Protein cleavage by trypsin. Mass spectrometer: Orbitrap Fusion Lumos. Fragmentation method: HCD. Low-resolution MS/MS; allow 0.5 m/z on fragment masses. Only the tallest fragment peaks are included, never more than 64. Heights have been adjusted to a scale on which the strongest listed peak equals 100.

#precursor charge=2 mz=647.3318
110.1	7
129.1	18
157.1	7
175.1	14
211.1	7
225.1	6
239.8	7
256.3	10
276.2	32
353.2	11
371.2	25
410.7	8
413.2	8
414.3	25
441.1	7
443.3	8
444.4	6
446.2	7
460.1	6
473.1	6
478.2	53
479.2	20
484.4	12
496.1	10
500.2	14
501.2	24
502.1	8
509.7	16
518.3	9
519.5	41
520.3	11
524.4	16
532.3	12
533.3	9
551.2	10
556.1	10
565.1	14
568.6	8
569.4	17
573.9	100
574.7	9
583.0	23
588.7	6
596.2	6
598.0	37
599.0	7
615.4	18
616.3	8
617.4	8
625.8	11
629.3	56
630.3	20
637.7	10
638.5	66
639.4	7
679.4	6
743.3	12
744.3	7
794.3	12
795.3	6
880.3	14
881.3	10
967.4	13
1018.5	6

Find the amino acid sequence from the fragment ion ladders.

Precursor m/z = 647.3318, charge = 2+, neutral mass = 1292.649 Da.

From a start of water plus a proton (19.018), the y ions read from the C-terminal end:
y2 276.2: +257.2 = maybe A + W, or C(+57.02) + P, or E + K/Q, or R + T; order not shown
y3 413.2: +137.0 = H
y4 500.2: +87.0 = S
y6 743.3: +243.1 = maybe D + K/Q, or E + N, or G + W, or R + S; order not shown
y7 880.3: +137.0 = H
y8 967.4: +87.1 = S
Subtract the last y ion from the whole peptide (MH+): 326.3 = a mass that would fit Y + Y

Here is the b series, read from the N-terminus and starting from a proton (1.007):
b ion 157.1: +156.1 = maybe R, or G + V; order not shown
b ion 256.3: +99.2 = V
b ion 414.3: +158.0 = maybe A + S, or G + T; order not shown
b ion 551.2: +136.9 = H
b ion 679.4: +128.2 = K/Q
b ion 794.3: +114.9 = D
b ion 1018.5: +224.2 = maybe H + S; order not shown
Difference between MH+ less water and the last b ion: 257.1 = maybe A + W, or C(+57.02) + P, or E + K/Q, or R + T; order not shown

Given the precursor mass, the b ion at 256.3 and the y ion at 967.4 break bonds that are 71.0 apart: A

That gives (156.1 Da)VASH(K/Q)DSH(257.2 Da); these steps do not settle the rest.

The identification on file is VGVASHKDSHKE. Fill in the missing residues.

VG weighs 156.090, for the gap of 156.1.
KE weighs 257.138, for the gap of 257.2.
Whole peptide: calculated 1292.647 Da, measured 1292.649.

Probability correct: 99%
Fragment ions: y2 276.2; y3 413.2; y4 500.2; y6 743.3; y7 880.3; y8 967.4; y8^2+ 484.4; y10^2+ 569.4; y11^2+ 598.0; b2 157.1; b3 256.3; b5 414.3; b6 551.2; b7 679.4; b8 794.3; b10 1018.5; b11^2+ 573.9; y11-H2O^2+ 588.7; a2 129.1; precursor-H2O^2+ 638.5; immonium H 110.1; y6 isotope 744.3; b8 isotope 795.3